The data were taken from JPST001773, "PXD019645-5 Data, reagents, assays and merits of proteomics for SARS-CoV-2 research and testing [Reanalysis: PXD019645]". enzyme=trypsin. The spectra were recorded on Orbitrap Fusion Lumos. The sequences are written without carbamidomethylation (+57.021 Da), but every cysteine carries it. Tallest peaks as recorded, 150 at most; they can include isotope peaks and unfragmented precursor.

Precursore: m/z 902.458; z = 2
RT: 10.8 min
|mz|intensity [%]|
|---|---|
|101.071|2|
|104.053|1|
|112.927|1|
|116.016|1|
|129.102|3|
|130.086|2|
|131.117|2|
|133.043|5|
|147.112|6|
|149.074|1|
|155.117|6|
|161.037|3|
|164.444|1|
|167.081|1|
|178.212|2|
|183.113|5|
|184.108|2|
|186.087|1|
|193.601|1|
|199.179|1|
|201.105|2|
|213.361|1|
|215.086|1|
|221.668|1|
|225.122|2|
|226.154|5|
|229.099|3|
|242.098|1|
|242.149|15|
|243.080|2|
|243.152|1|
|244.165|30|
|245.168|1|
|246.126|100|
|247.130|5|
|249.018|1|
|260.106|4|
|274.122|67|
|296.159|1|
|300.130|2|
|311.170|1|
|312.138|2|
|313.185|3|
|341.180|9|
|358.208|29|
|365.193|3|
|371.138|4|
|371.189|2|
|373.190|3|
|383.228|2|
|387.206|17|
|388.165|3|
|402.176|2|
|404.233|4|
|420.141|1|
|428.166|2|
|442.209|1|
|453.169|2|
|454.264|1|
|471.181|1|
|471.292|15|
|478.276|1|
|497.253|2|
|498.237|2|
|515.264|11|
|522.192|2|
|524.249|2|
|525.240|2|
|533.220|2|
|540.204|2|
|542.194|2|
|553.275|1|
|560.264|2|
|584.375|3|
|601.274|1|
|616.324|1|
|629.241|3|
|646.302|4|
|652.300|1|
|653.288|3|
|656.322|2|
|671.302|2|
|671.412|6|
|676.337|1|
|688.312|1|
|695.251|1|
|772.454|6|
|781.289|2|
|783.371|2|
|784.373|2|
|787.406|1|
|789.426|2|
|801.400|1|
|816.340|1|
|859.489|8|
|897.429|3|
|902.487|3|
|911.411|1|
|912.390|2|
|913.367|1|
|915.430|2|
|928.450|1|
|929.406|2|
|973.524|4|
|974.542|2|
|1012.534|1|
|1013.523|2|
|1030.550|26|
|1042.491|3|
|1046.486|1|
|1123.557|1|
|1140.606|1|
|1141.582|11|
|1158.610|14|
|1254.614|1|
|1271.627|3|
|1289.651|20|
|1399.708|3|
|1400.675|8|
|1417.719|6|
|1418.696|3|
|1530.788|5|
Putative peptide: CIIQMQGNSTSIINPK
ID confidence: 0.99
Bonds covered: 14 of 15
Stretches of unproven order: C1-I2
Marked peaks: 101.071 (immonium Q), 104.053 (immonium M), 129.102 (y(1)-H2O), 130.086 (y(1)-NH3), 133.043 (a(1)), 147.112 (y(1)), 186.087 (internal QG), 226.154 (y(2)-H2O), 242.149 (internal IQ), 243.152 (internal IQ M+1), 244.165 (y(2)), 245.168 (y(2) M+1), 246.126 (a(2)), 247.130 (a(2) M+1), 260.106 (internal QM), 274.122 (b(2)), 300.130 (internal QGN), 341.180 (y(3)-NH3), 358.208 (y(3)), 373.190 (internal IQM), 387.206 (b(3)), 388.165 (internal QMQ), 454.264 (y(4)-NH3), 471.292 (y(4)), 497.253 (b(4)-H2O), 498.237 (b(4)-NH3), 515.264 (b(4)), 584.375 (y(5)), 646.302 (b(5)), 671.412 (y(6)), 772.454 (y(7)), 859.489 (y(8)), 973.524 (y(9)), 1012.534 (y(10)-H2O), 1013.523 (y(10)-NH3), 1030.550 (y(10)), 1140.606 (y(11)-H2O), 1141.582 (y(11)-NH3), 1158.610 (y(11)), 1289.651 (y(12)), 1399.708 (y(13)-H2O), 1400.675 (y(13)-NH3), 1417.719 (y(13)), 1530.788 (y(14))